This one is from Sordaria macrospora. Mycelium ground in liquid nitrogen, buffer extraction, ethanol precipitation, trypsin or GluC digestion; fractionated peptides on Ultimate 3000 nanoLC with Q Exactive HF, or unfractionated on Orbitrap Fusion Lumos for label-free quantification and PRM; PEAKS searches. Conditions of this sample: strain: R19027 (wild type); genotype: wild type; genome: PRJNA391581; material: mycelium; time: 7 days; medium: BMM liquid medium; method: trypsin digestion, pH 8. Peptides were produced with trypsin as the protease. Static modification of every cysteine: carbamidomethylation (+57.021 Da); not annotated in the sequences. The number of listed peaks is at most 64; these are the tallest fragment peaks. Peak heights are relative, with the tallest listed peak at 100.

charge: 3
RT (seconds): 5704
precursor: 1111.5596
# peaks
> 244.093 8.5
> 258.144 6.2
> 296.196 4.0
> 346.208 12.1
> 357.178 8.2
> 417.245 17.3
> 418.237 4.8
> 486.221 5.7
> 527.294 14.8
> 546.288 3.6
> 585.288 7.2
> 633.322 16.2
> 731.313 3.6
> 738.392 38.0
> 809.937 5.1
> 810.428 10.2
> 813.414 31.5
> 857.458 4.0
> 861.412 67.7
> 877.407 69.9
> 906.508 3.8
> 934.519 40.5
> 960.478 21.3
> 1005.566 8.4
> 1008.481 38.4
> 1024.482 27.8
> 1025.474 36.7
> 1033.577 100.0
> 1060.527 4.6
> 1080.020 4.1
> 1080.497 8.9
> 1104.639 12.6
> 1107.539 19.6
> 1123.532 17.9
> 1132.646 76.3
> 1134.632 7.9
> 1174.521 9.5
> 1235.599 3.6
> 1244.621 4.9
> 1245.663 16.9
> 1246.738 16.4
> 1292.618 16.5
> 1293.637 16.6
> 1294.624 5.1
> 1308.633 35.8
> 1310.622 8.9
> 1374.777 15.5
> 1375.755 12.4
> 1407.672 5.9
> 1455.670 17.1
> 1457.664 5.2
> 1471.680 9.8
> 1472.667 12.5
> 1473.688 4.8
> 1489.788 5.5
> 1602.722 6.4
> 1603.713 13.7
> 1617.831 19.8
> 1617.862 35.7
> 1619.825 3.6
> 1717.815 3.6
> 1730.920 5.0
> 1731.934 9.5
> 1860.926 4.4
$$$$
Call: AAIRDPNPVVVLENELM[+15.9949]YGQVFPMSEAAQK - 80%; alternatively AAIRDPNPVVVLENELMYGQVFPM[+15.9949]SEAAQK - 15%
The site of the modification is ambiguous.
Species: Sordaria macrospora | Neutral mass: 3331.657 Da
What each peak is (top candidate): [(346.208, "y(3) +AQK"), (417.245, "y(4) +A"), (546.288, "y(5) +E"), (633.322, "y(6) +S"), (861.412, "y(8) +PM"), (1008.481, "y(9) +F"), (1107.539, "y(10) +V"), (1235.599, "y(11) +Q"), (1292.618, "y(12) +G"), (1455.670, "y(13) +Y"), (1602.722, "y(14) +M[+15.9949]"), (527.294, "b(5)"), (738.392, "b(7) +PN"), (934.519, "b(9) +PV"), (1033.577, "b(10) +V"), (1132.646, "b(11) +V"), (1374.777, "b(13) +LE"), (1617.862, "b(15) +NE"), (1730.920, "b(16) +L"), (258.144, "y(2)-NH3"), (857.458, "b(16)-NH3(2+)"), (1860.926, "b(17)-NH3"), (906.508, "a(9)"), (244.093, "int. EN"), (296.196, "int. PVV"), (357.178, "int. LEN"), (486.221, "int. LENE"), (1731.934, "b(16) iso1")]